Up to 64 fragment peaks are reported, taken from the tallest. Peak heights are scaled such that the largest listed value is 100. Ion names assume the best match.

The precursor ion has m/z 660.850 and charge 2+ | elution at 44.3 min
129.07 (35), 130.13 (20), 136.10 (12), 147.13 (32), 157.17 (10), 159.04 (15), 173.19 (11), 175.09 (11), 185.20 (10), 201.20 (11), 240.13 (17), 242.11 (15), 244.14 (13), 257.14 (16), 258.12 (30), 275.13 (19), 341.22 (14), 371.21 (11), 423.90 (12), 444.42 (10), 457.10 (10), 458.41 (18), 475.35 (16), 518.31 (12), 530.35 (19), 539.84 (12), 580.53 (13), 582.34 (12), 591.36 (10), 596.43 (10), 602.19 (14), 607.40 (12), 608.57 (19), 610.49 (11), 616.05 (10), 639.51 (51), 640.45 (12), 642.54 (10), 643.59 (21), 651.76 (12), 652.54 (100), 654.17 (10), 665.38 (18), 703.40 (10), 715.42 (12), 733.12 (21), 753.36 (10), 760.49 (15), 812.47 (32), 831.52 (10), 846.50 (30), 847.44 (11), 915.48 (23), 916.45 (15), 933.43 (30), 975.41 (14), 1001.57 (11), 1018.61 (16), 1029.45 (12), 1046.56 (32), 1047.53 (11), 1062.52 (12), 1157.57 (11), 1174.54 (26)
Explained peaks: y(1) 147.13, y(2) 275.13, y(4) 475.35, b(4) 591.36, b(7) 846.50, b(8) 933.43, b(9) 1046.56, b(10) 1174.54, y(1)-H2O 129.07, y(2)-H2O 257.14, y(2)-NH3 258.12, y(3)-NH3 371.21, b(8)-H2O 915.48, b(9)-NH3 1029.45, b(10)-NH3 1157.57, precursor-H2O²⁺ 651.76, b(7) isotope 847.44, b(9) isotope 1047.53
Ranked matches:
1. [+43.0058]-RFDEAALSIQK [0.30]
Observed mass: 1319.685 Da

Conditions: Source species: Mus musculus. The proteins were cleaved with trypsin. Mass spectrometer Orbitrap Fusion ETD, fragmentation HCD. Low-resolution MS/MS; allow 0.5 m/z on fragment masses.